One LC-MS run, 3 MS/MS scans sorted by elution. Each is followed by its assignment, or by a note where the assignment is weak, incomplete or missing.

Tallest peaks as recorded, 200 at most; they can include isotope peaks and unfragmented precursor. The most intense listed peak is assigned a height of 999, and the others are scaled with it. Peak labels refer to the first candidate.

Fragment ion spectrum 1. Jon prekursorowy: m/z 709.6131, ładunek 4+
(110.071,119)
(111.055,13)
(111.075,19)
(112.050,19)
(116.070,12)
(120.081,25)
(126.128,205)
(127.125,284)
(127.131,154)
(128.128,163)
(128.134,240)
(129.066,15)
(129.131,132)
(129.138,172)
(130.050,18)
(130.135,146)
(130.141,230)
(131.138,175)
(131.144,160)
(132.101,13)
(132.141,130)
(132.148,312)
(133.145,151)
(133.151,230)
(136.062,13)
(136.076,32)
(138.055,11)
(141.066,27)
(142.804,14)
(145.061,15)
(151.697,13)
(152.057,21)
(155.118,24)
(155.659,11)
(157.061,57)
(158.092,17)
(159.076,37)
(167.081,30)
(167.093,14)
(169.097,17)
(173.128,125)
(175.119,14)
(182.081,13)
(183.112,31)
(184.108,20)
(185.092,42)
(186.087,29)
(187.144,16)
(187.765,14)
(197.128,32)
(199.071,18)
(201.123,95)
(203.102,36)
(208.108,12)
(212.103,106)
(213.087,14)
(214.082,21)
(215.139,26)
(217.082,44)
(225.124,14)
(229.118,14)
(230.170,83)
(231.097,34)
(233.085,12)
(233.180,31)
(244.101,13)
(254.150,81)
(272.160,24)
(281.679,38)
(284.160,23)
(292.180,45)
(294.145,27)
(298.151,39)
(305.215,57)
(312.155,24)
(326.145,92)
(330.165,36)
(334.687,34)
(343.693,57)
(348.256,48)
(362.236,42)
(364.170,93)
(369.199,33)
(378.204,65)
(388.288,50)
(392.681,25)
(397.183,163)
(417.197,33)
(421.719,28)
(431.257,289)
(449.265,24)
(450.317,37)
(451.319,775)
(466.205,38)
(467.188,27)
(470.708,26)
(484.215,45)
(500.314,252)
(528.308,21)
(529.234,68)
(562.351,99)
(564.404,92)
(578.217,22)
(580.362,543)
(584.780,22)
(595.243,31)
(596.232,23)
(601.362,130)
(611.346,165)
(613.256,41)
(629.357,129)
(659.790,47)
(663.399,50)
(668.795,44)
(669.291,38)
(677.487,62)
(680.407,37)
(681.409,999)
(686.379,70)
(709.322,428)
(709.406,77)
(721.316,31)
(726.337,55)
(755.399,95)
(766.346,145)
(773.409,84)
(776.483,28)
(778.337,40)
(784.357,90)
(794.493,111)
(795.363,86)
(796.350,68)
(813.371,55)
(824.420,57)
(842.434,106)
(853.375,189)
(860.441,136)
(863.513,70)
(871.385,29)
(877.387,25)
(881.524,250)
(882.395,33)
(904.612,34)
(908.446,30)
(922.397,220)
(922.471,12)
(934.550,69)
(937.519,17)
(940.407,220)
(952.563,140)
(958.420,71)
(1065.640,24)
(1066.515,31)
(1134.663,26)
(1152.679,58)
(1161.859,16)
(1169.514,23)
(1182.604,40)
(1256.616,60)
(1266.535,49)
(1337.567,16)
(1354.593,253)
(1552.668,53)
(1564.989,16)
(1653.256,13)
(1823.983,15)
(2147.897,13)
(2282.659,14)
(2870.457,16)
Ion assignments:
451.32 → y1 +K[+304.2071]
580.36 → y2 +E
681.41 → y3 +T
794.49 → y4 +L
881.52 → y5 +S
952.56 → y6 +A
1065.64 → y7 +L
1152.68 → y8 +S
362.24 → b1 +[+304.2071]-G
529.23 → b2 +S[+79.9663]
784.36 → b5 +PTG
871.39 → b6 +S
958.42 → b7 +S
1169.51 → b9 +PN
1354.59 → b11 +NA
562.35 → y2-18
281.68 → y2-18^2+
663.40 → y3-18
776.48 → y4-18
863.51 → y5-18
934.55 → y6-18
1134.66 → y8-18
431.26 → b2-98
528.31 → b3-98
629.36 → b4-98
686.38 → b5-98
766.35 → b5-18
773.41 → b6-98
853.38 → b6-18
860.44 → b7-98
940.41 → b7-18
1266.54 → b10-17
1256.62 → b11-98
1337.57 → b11-17
1552.67 → b13-18
141.07 → internal-TG-18
145.06 → internal-GS
158.09 → internal-NA-28
159.08 → internal-TG
167.08 → internal-SP-18
173.13 → internal-LS-28
183.11 → internal-LS-18
184.11 → internal-PN-28
185.09 → internal-SP
186.09 → internal-NA
187.14 → internal-LT-28
197.13 → internal-LT-18
199.07 → internal-SE-18
201.12 → internal-LS
203.10 → internal-TE-28
212.10 → internal-PN
213.09 → internal-TE-18
215.14 → internal-LT
217.08 → internal-SE
231.10 → internal-TE
254.15 → internal-SLA-18
272.16 → internal-SLA
312.16 → internal-SEL-18
326.15 → internal-PNN
330.17 → internal-SEL
397.18 → internal-PNNA
417.20 → internal-SELS
484.22 → internal-PNNAS
613.26 → internal-PNNASE
305.22 → intact tag
126.13 → reporter ion
127.13 → reporter ion
127.13 → reporter ion
128.13 → reporter ion
128.13 → reporter ion
129.13 → reporter ion
129.14 → reporter ion
130.14 → reporter ion
130.14 → reporter ion
131.14 → reporter ion
131.14 → reporter ion
132.14 → reporter ion
132.15 → reporter ion
133.15 → reporter ion
133.15 → reporter ion
Top hit: [+304.2071]-GS[+79.9663]PTGSSPNNASELSLASLTEK[+304.2071]
Confidence in the match: almost certain, 99%
Mass error: +1.3 ppm

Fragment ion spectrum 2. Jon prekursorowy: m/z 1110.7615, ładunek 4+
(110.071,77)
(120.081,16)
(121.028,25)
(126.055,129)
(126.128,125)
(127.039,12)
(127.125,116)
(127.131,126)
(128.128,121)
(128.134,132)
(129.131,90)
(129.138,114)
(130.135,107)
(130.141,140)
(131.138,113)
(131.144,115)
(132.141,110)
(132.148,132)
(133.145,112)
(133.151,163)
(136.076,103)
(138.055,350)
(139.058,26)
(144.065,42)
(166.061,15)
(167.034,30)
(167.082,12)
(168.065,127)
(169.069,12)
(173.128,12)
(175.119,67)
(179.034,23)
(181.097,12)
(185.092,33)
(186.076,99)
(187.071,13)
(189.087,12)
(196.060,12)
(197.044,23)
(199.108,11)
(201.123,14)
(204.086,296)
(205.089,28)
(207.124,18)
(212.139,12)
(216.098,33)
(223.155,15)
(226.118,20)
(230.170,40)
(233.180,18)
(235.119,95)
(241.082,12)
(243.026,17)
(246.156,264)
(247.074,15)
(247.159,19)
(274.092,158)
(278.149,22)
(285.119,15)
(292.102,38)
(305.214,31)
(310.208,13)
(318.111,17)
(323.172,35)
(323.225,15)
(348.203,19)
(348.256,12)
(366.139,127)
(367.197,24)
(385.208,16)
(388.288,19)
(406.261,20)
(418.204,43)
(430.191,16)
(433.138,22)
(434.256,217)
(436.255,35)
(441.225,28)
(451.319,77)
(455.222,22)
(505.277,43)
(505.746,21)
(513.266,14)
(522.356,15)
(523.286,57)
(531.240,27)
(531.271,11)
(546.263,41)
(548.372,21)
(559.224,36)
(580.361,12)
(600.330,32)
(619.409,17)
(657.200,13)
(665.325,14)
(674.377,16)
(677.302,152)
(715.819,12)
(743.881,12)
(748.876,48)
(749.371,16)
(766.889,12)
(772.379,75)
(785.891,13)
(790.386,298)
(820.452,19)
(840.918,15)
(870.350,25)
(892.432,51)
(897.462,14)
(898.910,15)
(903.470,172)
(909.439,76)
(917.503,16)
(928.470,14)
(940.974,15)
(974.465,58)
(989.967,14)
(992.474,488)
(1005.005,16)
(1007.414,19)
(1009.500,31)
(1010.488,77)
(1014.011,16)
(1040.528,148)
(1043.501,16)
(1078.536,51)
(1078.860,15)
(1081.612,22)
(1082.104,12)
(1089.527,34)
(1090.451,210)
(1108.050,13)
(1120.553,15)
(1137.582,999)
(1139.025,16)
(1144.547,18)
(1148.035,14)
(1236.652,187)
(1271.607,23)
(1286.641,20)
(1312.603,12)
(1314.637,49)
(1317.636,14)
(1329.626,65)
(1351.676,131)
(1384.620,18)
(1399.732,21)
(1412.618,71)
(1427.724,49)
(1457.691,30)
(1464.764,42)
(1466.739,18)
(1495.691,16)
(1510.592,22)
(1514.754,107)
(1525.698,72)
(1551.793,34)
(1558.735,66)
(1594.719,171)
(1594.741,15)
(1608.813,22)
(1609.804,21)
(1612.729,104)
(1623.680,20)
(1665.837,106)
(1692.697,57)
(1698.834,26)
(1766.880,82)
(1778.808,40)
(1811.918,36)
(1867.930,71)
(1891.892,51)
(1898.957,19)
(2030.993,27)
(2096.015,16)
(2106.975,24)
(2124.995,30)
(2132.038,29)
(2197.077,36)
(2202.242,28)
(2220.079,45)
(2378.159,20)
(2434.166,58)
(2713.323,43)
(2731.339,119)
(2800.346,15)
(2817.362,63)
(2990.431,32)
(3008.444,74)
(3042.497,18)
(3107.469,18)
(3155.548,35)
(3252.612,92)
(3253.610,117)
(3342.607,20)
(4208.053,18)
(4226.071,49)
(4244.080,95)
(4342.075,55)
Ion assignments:
175.12 → y1 +R
246.16 → y2 +A
181.10 → y3^2+ +D
418.20 → y4 +G
546.26 → y5 +Q
677.30 → y6 +M
790.39 → y7 +I
903.47 → y8 +I
1040.53 → y9 +H
1137.58 → y10 +P
1236.65 → y11 +V
1351.68 → y12 +D
1464.76 → y13 +L
1551.79 → y14 +S
1608.81 → y15 +G
1665.84 → y16 +G
1766.88 → y17 +T
1867.93 → y18 +T
2030.99 → y19 +Y
2132.04 → y20 +T
2434.17 → y23 +SQS
1317.64 → y25^2+ +SL
2731.34 → y26 +P
434.26 → b1 +[+304.2071]-E
1120.55 → y10-17
2713.32 → y26-18
2800.35 → y27-98
600.33 → b3-18
772.38 → b5-17
909.44 → b6-17
455.22 → b6-17^2+
1009.50 → b7-98
1090.45 → b7-17
1412.62 → b10-17
1525.70 → b11-17
1692.70 → b12-17
406.26 → a1
167.08 → internal-PS-18
173.13 → internal-SL-28
185.09 → internal-PS
187.07 → internal-DA
189.09 → internal-ST
201.12 → internal-SL
207.12 → internal-PH-28
216.10 → internal-SQ
226.12 → internal-PQ
235.12 → internal-PH
323.17 → internal-PPQ
348.20 → internal-PHI
385.21 → internal-PSLS
436.26 → internal-PPQL
513.27 → internal-PSLSQ
110.07 → immonium H
136.08 → immonium Y
305.21 → intact tag
126.13 → reporter ion
127.13 → reporter ion
127.13 → reporter ion
128.13 → reporter ion
128.13 → reporter ion
129.13 → reporter ion
129.14 → reporter ion
130.14 → reporter ion
130.14 → reporter ion
131.14 → reporter ion
131.14 → reporter ion
132.14 → reporter ion
132.15 → reporter ion
133.15 → reporter ion
133.15 → reporter ion
247.16 → y2 iso1
1609.80 → y15 iso1
Top hit: [+304.2071]-EPSGNHT[+79.9663]PPQLS[+79.9663]PSLSQSTYTTGGSLDVPHIIMQGDAR
Confidence in the match: more likely than not, 65%
Other possibilities: [+304.2071]-EPSGNHTPPQLS[+79.9663]PS[+79.9663]LSQSTYTTGGSLDVPHIIMQGDAR [less likely, 5%]; [+304.2071]-EPS[+79.9663]GNHTPPQLS[+79.9663]PSLSQSTYTTGGSLDVPHIIMQGDAR [less likely, 5%]; anything else [less likely, 25%]
Same sequence; the site is what is uncertain.

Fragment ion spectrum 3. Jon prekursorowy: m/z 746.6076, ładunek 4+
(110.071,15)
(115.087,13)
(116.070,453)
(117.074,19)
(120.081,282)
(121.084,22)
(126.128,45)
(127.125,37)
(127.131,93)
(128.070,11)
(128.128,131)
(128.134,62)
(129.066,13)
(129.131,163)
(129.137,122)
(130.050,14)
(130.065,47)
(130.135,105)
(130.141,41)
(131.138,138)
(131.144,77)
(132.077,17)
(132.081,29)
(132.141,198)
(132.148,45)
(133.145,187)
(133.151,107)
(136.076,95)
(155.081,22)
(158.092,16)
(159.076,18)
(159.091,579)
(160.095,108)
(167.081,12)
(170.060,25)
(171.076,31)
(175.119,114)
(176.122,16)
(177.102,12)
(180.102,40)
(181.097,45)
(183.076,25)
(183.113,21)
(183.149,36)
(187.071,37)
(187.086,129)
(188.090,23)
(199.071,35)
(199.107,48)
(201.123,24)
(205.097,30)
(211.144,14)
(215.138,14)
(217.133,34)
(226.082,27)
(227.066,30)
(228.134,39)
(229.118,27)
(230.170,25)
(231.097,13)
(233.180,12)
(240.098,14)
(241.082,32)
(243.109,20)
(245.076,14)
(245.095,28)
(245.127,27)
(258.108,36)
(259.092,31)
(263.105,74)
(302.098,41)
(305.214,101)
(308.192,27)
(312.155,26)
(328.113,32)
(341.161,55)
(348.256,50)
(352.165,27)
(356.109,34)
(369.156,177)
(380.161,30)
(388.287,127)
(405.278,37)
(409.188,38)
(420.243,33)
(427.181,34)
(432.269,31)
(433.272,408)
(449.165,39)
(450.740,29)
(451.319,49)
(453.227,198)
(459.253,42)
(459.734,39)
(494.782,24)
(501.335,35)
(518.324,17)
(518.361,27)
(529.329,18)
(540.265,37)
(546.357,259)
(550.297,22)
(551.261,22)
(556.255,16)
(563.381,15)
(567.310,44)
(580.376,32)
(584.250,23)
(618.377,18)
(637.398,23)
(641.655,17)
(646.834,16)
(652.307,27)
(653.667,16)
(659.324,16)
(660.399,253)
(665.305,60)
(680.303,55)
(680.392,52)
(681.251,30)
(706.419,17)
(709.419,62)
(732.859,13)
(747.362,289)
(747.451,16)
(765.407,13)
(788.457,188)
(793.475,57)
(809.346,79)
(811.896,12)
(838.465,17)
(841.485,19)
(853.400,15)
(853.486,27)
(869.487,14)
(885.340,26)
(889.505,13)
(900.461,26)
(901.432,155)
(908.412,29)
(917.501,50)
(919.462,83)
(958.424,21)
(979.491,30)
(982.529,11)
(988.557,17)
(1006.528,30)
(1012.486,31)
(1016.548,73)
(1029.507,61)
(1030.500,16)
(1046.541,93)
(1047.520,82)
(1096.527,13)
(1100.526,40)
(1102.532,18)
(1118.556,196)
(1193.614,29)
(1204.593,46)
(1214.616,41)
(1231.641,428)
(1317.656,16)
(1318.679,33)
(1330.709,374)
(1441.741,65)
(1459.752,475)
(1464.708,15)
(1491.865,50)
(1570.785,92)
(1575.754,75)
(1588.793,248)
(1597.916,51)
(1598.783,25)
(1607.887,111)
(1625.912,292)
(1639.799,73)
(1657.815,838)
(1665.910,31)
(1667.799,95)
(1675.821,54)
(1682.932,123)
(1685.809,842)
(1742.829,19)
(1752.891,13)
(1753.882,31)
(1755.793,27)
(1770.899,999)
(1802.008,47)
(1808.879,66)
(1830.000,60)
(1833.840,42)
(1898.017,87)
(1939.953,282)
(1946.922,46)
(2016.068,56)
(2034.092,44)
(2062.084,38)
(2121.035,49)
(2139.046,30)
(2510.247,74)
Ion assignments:
116.07 → y1 +P
263.11 → y2 +M[+15.9949]
433.27 → b1 +[+304.2071]-Q
546.36 → b2 +I
660.40 → b3 +N
788.46 → b4 +Q
917.50 → b5 +E
1046.54 → b6 +E
1193.61 → b7 +F
1625.91 → b8 +K[+304.2071]
1682.93 → b9 +G
1830.00 → b10 +F
199.11 → y2-64
245.10 → y2-18
529.33 → b2-17
1029.51 → b6-17
1607.89 → b8-18
1665.91 → b9-17
2062.08 → b12-98
2510.25 → b16-98
405.28 → a1
518.36 → a2
889.51 → a5
1597.92 → a8
1802.01 → a10
302.10 → internal-GED
449.17 → internal-FGED
637.40 → internal-FK[+304.2071]G
709.42 → internal-EFK[+304.2071]
838.47 → internal-EEFK[+304.2071]
120.08 → immonium F
136.08 → immonium Y
305.21 → intact tag
126.13 → reporter ion
127.13 → reporter ion
127.13 → reporter ion
128.13 → reporter ion
128.13 → reporter ion
129.13 → reporter ion
129.14 → reporter ion
130.14 → reporter ion
130.14 → reporter ion
131.14 → reporter ion
131.14 → reporter ion
132.14 → reporter ion
132.15 → reporter ion
133.15 → reporter ion
133.15 → reporter ion
117.07 → y1 iso1
121.08 → immonium F iso1
Top hit: [+304.2071]-QINQEEFK[+304.2071]GFS[+79.9663]YFGEDLM[+15.9949]P
Confidence in the match: highly likely, 95%
Mass error: +0.2 ppm

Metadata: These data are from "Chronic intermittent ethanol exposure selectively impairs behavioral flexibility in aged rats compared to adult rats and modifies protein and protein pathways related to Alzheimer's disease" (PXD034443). The biological source of the sample is Rattus norvegicus. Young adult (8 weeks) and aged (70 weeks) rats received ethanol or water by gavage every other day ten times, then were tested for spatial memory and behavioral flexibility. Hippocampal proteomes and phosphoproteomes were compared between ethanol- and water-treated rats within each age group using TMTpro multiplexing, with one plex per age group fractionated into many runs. Sample conditions: material: hippocampus; time: aged (70 weeks old at start); extract: phosphopeptide enrichment; tmt mix: ethanol gavage and water gavage rats; fraction: 11. The peptides result from digestion with trypsin. Data acquired on Q Exactive HF.